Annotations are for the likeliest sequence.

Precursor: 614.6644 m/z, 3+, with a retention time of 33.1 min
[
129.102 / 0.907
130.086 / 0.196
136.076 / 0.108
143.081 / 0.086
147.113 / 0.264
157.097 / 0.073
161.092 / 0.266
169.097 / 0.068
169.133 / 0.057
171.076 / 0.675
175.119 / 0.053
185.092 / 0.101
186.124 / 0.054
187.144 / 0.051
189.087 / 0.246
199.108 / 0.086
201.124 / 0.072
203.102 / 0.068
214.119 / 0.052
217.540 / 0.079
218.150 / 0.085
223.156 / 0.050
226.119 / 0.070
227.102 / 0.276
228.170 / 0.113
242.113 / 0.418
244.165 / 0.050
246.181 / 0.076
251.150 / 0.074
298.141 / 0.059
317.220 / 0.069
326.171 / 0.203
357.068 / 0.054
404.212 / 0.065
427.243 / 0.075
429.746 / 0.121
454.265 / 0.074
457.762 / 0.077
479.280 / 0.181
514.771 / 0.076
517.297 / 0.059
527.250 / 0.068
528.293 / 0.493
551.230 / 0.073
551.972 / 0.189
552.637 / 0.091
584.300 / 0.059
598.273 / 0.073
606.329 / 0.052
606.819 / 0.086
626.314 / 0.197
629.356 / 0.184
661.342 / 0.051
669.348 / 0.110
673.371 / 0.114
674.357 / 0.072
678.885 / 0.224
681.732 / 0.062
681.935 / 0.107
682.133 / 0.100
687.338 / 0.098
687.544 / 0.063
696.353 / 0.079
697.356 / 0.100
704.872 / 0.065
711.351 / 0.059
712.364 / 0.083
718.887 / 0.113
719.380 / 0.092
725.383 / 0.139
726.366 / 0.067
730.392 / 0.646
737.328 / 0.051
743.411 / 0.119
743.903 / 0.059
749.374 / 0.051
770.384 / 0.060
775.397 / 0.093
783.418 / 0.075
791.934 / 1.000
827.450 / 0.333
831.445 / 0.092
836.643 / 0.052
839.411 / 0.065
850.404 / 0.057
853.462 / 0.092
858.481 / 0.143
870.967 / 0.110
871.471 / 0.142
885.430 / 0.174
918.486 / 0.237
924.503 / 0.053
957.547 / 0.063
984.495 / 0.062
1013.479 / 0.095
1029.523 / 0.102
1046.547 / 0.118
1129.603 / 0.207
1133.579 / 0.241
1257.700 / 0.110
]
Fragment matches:
147.113	y1 +K
246.181	y2 +V
317.220	y3 +A
673.371	y6 +PQM
730.392	y7 +G
858.481	y8 +K
429.746	y8²⁺
957.547	y9 +V
479.280	y9²⁺
1129.603	y11 +GD
1257.700	y12 +K
629.356	y12²⁺
678.885	y13²⁺ +V
743.411	y14²⁺ +E
791.934	y15²⁺ +P
528.293	y15³⁺
827.450	y16²⁺ +A
551.972	y16³⁺
870.967	y17²⁺ +S
189.087	b2 +TS
885.430	b9
984.495	b10 +V
129.102	y1-H2O
130.086	y1-NH3
228.170	y2-H2O
783.418	y15-NH3²⁺
171.076	b2-H2O
242.113	b3-H2O
696.353	b7-NH3
161.092	a2
169.097	int. AP
186.124	int. KG
199.108	int. PE-CO
226.119	int. PQ
227.102	int. PE
298.141	int. APE
326.171	int. PEV
454.265	int. PEVK
626.314	int. PEVKGD
871.471	y17²⁺ iso1
Best candidate: TSAPEVKGDVKGPQMAVK
ID confidence: near certain
Also possible: -
Mods: none; Precursor mass error: -0.2 ppm; Share of listed intensity explained: 65%; Bond coverage: 14 of 17; Protein match: AHNAK nucleoprotein (Ahnak, E9Q616); Position in protein: 526-543; Neutral mass: 1840.971 Da

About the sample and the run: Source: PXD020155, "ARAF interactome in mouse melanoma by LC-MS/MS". Source organism: Mus musculus. Sample conditions: strain: NRAS-mutated mouse melanoma cells; material: cultured melanoma cells; medium: HAM F-12 with 10% fetal bovine serum; extract: anti-ARAF immunoprecipitation, on-bead tryptic digest. Peptides were generated by digestion with trypsin. Which instrument and fragmentation? Q Exactive HF-X and HCD.